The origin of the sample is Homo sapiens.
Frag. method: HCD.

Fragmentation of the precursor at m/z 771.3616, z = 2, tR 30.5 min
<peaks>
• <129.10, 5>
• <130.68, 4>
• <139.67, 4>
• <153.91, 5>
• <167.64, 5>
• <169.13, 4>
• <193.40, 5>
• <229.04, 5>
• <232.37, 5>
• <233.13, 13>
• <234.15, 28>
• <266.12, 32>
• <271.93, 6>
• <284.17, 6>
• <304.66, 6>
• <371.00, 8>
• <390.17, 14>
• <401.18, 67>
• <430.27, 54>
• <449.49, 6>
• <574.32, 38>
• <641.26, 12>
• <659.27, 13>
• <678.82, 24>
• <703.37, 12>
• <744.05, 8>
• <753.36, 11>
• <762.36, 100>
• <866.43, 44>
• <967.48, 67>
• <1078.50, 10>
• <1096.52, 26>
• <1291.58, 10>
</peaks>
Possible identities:
1. QGPYETYEGSPVSK, probability 0.99
Modifications: none
Chemical formula: C68H100N16O25
Explained intensity: 70%
Protein: Ribonucleoside-diphosphate reductase large subunit (RRM1, P23921)
Location: 550-563
Species: Homo sapiens
Residues whose order the peaks leave open: Q1-G2, P3-Y4, G9-S10, P11-V12, S13-K14
Labelled peaks:
y2 234.15
y4 430.27
y6 574.32
y7 703.37
y8 866.43
y9 967.48
y10 1096.52
y12++ 678.82
y1-H2O 129.10
b3-NH3 266.12
b6-NH3 659.27
prec-H2O++ 762.36
internal PYE 390.17